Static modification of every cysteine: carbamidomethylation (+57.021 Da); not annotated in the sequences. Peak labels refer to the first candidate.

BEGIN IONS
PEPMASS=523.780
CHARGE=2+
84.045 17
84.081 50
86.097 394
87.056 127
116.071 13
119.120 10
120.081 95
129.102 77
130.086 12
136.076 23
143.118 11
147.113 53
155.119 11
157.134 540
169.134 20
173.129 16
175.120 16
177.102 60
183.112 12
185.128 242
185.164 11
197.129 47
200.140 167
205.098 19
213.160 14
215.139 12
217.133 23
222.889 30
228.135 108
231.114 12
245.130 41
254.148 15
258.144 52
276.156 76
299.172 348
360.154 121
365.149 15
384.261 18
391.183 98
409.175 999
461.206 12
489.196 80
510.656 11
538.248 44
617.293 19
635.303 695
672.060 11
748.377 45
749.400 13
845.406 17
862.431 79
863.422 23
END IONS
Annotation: {"y_5": 635.303, "a_2": 157.134, "imm(L/I)": 86.097, "b_3": 299.172, "b_2": 185.128, "int LN-CO": 200.140, "imm(N)": 87.056, "int PFD": 360.154, "int LN": 228.135, "y_3": 391.183, "imm(F)": 120.081, "int PFDE": 489.196, "y_7": 862.431, "y_1-H2O": 129.102, "y_2": 276.156, "y_1": 147.113, "y_2-H2O": 258.144, "imm(K-NH3)": 84.081, "y_4": 538.248, "int PF": 245.130, "int PF-CO": 217.133, "y_5-H2O": 617.293, "imm(E-H2O)": 84.045, "y_7-NH3": 845.406, "y_1-NH3": 130.086}
Possible sequences:
* ALNIPFDEK, probability 0.99
Mods: none
Calculated mass: 1045.5444 Da
Share of listed intensity explained: 70%
Bond coverage: 7 of 8
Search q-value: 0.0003
Measured neutral mass: 1045.545 Da
Order not shown by the fragments: A1-L2

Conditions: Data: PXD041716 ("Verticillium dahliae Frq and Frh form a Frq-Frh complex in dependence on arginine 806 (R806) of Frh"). This one is from Verticillium dahliae JR2. Sample conditions: strain: JR2; material: mycelium; medium: simulated xylem medium; time: 2 days; extract: GFP pull-down eluate. Proteins were subjected to digestion with trypsin. Run on Q Exactive HF. Charge deconvolution was applied to those fragments whose charge was readable.